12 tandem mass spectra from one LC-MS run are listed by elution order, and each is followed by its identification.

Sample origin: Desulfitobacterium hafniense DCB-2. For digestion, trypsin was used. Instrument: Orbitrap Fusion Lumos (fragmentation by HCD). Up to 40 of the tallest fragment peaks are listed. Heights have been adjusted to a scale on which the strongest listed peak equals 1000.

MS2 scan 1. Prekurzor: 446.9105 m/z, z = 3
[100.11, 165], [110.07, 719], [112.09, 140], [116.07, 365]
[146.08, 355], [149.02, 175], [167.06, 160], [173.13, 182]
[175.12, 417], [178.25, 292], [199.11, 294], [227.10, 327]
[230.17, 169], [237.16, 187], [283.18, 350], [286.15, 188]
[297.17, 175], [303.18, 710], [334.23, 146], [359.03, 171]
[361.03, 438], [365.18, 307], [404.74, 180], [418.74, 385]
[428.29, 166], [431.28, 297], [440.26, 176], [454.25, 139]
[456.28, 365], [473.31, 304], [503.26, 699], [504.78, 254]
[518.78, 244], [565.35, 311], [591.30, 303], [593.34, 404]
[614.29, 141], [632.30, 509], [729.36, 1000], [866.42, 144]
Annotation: {"imm. H": 110.07, "imm. R-NH3": 112.09, "y1": 175.12, "int PE-CO": 199.11, "int PE": 227.10, "cleaved tag": 230.17, "b2(2+)": 237.16, "y2-NH3": 286.15, "b3-NH3(2+)": 297.17, "y2": 303.18, "y6(2+)": 365.18, "b5(2+)": 418.74, "b6(2+)": 454.25, "b2-NH3": 456.28, "b2": 473.31, "y4": 503.26, "b7(2+)": 518.78, "b3-NH3": 593.34, "y5-H2O": 614.29, "y5": 632.30, "y6": 729.36, "y7": 866.42}
Peptide matches: {"[TMT6plex]-SRHPEAEQR": "99%"}
Calculated monoisotopic mass: 1337.7003 Da | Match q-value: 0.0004

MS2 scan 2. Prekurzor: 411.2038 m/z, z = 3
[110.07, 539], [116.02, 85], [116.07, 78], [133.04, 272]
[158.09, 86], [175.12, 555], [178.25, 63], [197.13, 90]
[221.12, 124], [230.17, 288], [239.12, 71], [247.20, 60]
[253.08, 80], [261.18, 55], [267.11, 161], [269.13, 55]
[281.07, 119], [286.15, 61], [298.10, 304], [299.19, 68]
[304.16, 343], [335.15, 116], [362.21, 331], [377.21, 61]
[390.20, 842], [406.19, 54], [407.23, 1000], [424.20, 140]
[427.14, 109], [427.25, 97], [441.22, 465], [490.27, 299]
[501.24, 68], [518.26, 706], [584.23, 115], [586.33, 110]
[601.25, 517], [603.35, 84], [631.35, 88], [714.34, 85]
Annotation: {"imm. H": 110.07, "imm. C(cam)": 133.04, "y1-NH3": 158.09, "y1": 175.12, "y3(2+)": 221.12, "cleaved tag": 230.17, "int HE-CO": 239.12, "int HE": 267.11, "y2-H2O": 286.15, "int C[Carbamidomethyl]H": 298.10, "y2": 304.16, "a1": 362.21, "b1": 390.20, "y3-NH3": 424.20, "int C[Carbamidomethyl]HE": 427.14, "y3": 441.22, "a2": 490.27, "b2-NH3": 501.24, "b2": 518.26, "y4-NH3": 584.23, "y4": 601.25, "a3": 603.35, "b3": 631.35, "y5": 714.34}
Peptide matches: {"[TMT6plex]-C[Carbamidomethyl]QLC[Carbamidomethyl]HER": "99%"}
Calculated monoisotopic mass: 1230.5801 Da | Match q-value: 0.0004

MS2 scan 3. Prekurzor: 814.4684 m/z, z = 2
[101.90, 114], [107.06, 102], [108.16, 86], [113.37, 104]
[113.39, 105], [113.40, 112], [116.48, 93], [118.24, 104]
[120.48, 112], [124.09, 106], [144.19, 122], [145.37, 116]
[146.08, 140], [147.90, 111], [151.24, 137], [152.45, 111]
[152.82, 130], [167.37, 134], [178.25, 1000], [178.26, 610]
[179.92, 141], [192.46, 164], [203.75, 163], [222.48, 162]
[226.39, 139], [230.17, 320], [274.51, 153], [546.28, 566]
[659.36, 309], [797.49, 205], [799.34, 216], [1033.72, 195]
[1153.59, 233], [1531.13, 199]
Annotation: {"cleaved tag": 230.17, "b3": 546.28, "b4": 659.36, "y5": 797.49, "b9": 1153.59}
Peptide matches: {"[TMT6plex]-NSDIATGHQVK[TMT6plex]": "90%"}
Calculated monoisotopic mass: 1626.9095 Da | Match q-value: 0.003

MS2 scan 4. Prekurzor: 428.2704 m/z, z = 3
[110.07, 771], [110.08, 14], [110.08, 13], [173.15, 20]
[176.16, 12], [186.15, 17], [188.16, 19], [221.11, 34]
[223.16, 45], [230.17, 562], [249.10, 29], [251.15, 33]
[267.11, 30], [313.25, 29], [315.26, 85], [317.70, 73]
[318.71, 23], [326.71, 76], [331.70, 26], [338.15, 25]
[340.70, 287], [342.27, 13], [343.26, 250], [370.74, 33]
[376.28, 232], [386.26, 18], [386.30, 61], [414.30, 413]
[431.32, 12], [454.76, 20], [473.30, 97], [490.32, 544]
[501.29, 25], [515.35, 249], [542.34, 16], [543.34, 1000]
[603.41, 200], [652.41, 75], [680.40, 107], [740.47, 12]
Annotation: {"imm. H": 110.07, "int HL-CO": 223.16, "cleaved tag": 230.17, "int EH-H2O": 249.10, "int HL": 251.15, "int EH": 267.11, "a1": 315.26, "b4-H2O(2+)": 331.70, "int AEH": 338.15, "b4(2+)": 340.70, "b1": 343.26, "y4(2+)": 370.74, "y1": 376.28, "a2": 386.30, "b2": 414.30, "y2-NH3": 473.30, "y2": 490.32, "a3": 515.35, "b3": 543.34, "y3": 603.41, "a4": 652.41, "b4": 680.40, "y4": 740.47}
Peptide matches: {"[TMT6plex]-LAEHLNK[TMT6plex]": "99%"}
Calculated monoisotopic mass: 1281.7811 Da | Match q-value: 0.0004

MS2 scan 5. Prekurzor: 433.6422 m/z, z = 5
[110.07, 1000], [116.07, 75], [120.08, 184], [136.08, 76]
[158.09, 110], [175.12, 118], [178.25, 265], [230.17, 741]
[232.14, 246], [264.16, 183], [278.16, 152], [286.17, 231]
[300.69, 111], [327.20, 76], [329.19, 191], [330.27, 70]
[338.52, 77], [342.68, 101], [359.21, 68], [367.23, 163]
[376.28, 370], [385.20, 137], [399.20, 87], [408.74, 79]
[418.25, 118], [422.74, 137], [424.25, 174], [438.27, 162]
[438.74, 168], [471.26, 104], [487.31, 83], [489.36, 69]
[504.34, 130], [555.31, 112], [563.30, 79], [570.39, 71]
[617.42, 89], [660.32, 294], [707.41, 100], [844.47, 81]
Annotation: {"imm. H": 110.07, "imm. F": 120.08, "y1-NH3": 158.09, "y1": 175.12, "cleaved tag": 230.17, "y2": 232.14, "b3(2+)": 300.69, "b6(2+)": 471.26, "b8-H2O(2+)": 555.31}
Peptide matches: {"[TMT6plex]-VRDFHGVSDK[TMT6plex]AFDGR": "90%"}
Calculated monoisotopic mass: 2163.1591 Da | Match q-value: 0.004

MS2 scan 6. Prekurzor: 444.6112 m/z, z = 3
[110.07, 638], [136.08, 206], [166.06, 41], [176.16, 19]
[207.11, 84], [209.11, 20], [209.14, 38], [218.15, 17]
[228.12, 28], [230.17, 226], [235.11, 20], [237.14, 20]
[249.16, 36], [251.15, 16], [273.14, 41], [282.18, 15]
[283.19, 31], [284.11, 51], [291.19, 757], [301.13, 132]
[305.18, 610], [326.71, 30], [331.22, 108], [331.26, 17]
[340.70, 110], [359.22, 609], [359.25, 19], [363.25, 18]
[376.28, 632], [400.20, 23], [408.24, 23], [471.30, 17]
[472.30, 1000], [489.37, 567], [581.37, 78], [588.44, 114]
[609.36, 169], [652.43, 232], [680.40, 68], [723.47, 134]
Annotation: {"imm. H": 110.07, "imm. Y": 136.08, "int AY-CO": 207.11, "int HA": 209.11, "cleaved tag": 230.17, "int AY": 235.11, "int LH": 251.15, "b3(2+)": 305.18, "a1": 331.22, "b4(2+)": 340.70, "b1": 359.22, "y1-NH3": 359.25, "y1": 376.28, "b2": 472.30, "y2": 489.37, "a3": 581.37, "b3": 609.36, "y3": 652.43, "b4": 680.40, "y4": 723.47}
Peptide matches: {"[TMT6plex]-ELHAYIK[TMT6plex]": "99%"}
Calculated monoisotopic mass: 1330.8015 Da | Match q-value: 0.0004

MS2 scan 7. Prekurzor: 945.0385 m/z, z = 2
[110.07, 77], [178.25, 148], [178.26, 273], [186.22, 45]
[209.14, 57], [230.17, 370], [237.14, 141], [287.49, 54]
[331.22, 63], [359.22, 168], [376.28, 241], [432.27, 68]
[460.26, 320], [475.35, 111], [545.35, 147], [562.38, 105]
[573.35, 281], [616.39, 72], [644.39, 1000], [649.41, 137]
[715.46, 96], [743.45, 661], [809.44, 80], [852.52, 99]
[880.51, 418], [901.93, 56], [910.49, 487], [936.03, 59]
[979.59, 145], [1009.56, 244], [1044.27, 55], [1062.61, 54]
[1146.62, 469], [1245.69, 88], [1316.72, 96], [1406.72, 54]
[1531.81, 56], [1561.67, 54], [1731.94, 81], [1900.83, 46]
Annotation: {"imm. H": 110.07, "int VH-CO": 209.14, "cleaved tag": 230.17, "int VH": 237.14, "a1": 331.22, "b1": 359.22, "y1": 376.28, "a2": 432.27, "b2": 460.26, "y2": 475.35, "a3": 545.35, "y3": 562.38, "b3": 573.35, "a4": 616.39, "b4": 644.39, "y4": 649.41, "a5": 715.46, "b5": 743.45, "y5": 809.44, "a6": 852.52, "b6": 880.51, "y6": 910.49, "precursor-H2O(2+)": 936.03, "b7": 979.59, "y7": 1009.56, "b8-H2O": 1062.61, "y8": 1146.62, "y9": 1245.69, "y10": 1316.72}
Peptide matches: {"[TMT6plex]-ETIAVHVTC[Carbamidomethyl]SSVK[TMT6plex]": "99%"}
Calculated monoisotopic mass: 1888.0494 Da | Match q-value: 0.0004

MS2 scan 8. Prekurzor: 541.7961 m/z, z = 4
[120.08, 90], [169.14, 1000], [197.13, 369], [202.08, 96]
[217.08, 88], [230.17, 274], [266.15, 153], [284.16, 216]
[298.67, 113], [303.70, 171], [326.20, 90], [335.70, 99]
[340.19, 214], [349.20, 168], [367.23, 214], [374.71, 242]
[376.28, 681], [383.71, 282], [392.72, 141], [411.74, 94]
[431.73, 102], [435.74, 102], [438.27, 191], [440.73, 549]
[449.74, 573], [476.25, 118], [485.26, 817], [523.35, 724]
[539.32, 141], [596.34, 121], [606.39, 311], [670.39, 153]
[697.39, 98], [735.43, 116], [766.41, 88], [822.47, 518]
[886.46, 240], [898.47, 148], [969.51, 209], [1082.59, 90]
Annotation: {"imm. F": 120.08, "int PV-CO": 169.14, "int PV": 197.13, "int SN": 202.08, "int SE": 217.08, "cleaved tag": 230.17, "int PVS-H2O": 266.15, "int PVS": 284.16, "b4(2+)": 298.67, "y3-CH4SO(2+)": 303.70, "y3(2+)": 335.70, "b5-H2O(2+)": 340.19, "b5(2+)": 349.20, "b1": 367.23, "y1": 376.28, "b6-H2O(2+)": 383.71, "b6(2+)": 392.72, "b2": 438.27, "b7-H2O(2+)": 440.73, "b7(2+)": 449.74, "b8-H2O(2+)": 476.25, "b8(2+)": 485.26, "y2": 523.35, "b3": 539.32, "b4": 596.34, "y3-CH4SO": 606.39, "y3": 670.39, "b5": 697.39, "y4-CH4SO": 735.43, "b6-H2O": 766.41, "y5-CH4SO": 822.47, "y5": 886.46, "b7": 898.47, "b8": 969.51, "b9": 1082.59}
Peptide matches: {"[TMT6plex]-HATGTSNAIPVSEM[Oxidation]FK[TMT6plex]": "99%"}
Calculated monoisotopic mass: 2163.1400 Da | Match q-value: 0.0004

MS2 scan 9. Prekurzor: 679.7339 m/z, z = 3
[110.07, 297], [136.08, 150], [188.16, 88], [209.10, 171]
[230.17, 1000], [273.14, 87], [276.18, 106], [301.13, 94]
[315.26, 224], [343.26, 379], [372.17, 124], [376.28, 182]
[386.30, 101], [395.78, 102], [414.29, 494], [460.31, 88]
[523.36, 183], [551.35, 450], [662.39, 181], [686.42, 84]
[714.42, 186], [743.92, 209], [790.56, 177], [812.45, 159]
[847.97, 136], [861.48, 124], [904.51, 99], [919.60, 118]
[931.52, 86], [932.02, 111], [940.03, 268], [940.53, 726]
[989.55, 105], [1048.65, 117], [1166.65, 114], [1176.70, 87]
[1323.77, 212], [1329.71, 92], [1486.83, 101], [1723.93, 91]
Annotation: {"imm. H": 110.07, "imm. Y": 136.08, "int AH": 209.10, "cleaved tag": 230.17, "int HY-CO": 273.14, "b3(2+)": 276.18, "int HY": 301.13, "a1": 315.26, "b1": 343.26, "int AHY": 372.17, "y1": 376.28, "a2": 386.30, "y3(2+)": 395.78, "b2": 414.29, "y4(2+)": 460.31, "a3": 523.36, "b3": 551.35, "y7(2+)": 662.39, "a4": 686.42, "b4": 714.42, "y8(2+)": 743.92, "y3": 790.56, "y9(2+)": 812.45, "y10(2+)": 847.97, "b5": 861.48, "y4": 919.60, "b6": 989.55, "y5": 1048.65, "y6": 1176.70, "y7": 1323.77, "y8": 1486.83}
Peptide matches: {"[TMT6plex]-LAHYFQEEGK[TMT6plex]K[TMT6plex]": "99%"}
Calculated monoisotopic mass: 2036.1663 Da | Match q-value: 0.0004

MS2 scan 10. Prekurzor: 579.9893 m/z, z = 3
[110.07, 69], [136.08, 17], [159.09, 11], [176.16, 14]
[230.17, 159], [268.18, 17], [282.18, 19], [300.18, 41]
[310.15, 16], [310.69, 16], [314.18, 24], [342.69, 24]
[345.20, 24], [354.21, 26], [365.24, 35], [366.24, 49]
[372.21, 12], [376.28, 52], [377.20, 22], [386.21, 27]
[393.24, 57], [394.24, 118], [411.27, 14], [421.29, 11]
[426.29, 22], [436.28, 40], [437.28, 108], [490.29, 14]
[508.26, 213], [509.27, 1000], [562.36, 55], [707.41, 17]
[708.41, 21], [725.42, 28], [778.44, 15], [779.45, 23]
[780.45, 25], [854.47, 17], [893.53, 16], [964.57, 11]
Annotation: {"imm. H": 110.07, "imm. Y": 136.08, "imm. W": 159.09, "cleaved tag": 230.17, "b3(2+)": 314.18, "b4(2+)": 342.69, "y1": 376.28, "b1": 377.20, "b5(2+)": 386.21, "b2-CH4SO": 426.29, "b2": 490.29, "y2": 562.36, "b5-CH4SO": 707.41, "y3": 725.42, "y4": 854.47}
Peptide matches: {"[TMT6plex]-M[Oxidation]LHGSLEYWK[TMT6plex]": "90%"}
Calculated monoisotopic mass: 1736.9326 Da | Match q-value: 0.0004

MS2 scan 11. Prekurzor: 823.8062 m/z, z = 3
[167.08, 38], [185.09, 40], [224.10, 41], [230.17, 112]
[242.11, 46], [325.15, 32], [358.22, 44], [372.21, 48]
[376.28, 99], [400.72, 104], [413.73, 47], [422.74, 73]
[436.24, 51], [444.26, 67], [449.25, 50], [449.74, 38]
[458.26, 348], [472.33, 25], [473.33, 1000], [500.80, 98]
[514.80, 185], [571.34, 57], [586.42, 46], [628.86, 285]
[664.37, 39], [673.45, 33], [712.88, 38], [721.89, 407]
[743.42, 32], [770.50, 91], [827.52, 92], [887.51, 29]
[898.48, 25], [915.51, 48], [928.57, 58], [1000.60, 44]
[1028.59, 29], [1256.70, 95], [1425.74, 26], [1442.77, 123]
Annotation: {"int PS-H2O": 167.08, "int PS": 185.09, "int GPS-H2O": 224.10, "cleaved tag": 230.17, "int GPS": 242.11, "b4(2+)": 372.21, "y1": 376.28, "b5-H2O(2+)": 413.73, "b5(2+)": 422.74, "b6-H2O(2+)": 449.25, "b6-NH3(2+)": 449.74, "b6(2+)": 458.26, "y2": 473.33, "b7(2+)": 514.80, "b8(2+)": 571.34, "y3": 586.42, "b9(2+)": 628.86, "b10(2+)": 664.37, "y4": 673.45, "b11-H2O(2+)": 712.88, "b11(2+)": 721.89, "b4": 743.42, "y5": 770.50, "y6": 827.52, "a6": 887.51, "b6-NH3": 898.48, "b6": 915.51, "y7": 928.57, "a7": 1000.60, "b7": 1028.59, "b9": 1256.70, "b11-NH3": 1425.74, "b11": 1442.77}
Peptide matches: {"[TMT6plex]-RGYHTAILDADVTGPSIPK[TMT6plex]": "99%"}
Calculated monoisotopic mass: 2468.3793 Da | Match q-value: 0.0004

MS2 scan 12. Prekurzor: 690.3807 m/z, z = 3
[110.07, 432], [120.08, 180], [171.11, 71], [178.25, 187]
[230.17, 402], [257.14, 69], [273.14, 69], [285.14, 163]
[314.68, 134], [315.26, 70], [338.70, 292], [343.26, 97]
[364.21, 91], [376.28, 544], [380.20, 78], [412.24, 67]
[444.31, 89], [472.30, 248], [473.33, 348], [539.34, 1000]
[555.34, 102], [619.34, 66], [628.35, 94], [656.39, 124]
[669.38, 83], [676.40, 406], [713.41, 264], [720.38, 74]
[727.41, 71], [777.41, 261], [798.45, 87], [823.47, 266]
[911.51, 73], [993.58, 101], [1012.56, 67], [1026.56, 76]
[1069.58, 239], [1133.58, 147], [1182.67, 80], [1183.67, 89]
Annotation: {"imm. H": 110.07, "imm. F": 120.08, "int GI": 171.11, "cleaved tag": 230.17, "int FH-CO": 257.14, "int FH": 285.14, "a1": 315.26, "y3(2+)": 338.70, "b1": 343.26, "y1": 376.28, "y4(2+)": 412.24, "a2": 444.31, "b2": 472.30, "y2": 539.34, "b3-CH4SO": 555.34, "b3": 619.34, "b4-CH4SO": 656.39, "y3": 676.40, "b5-CH4SO": 713.41, "b4": 720.38, "b5": 777.41, "y4": 823.47, "b7-CH4SO": 911.51, "y6": 993.58, "b8-CH4SO": 1012.56, "b9-CH4SO": 1069.58, "b9": 1133.58, "b10-CH4SO": 1182.67, "b10-CH4SO isotope": 1183.67}
Peptide matches: {"[TMT6plex]-LEM[Oxidation]TGPTTGIFHYK[TMT6plex]": "99%"}
Calculated monoisotopic mass: 2068.1069 Da | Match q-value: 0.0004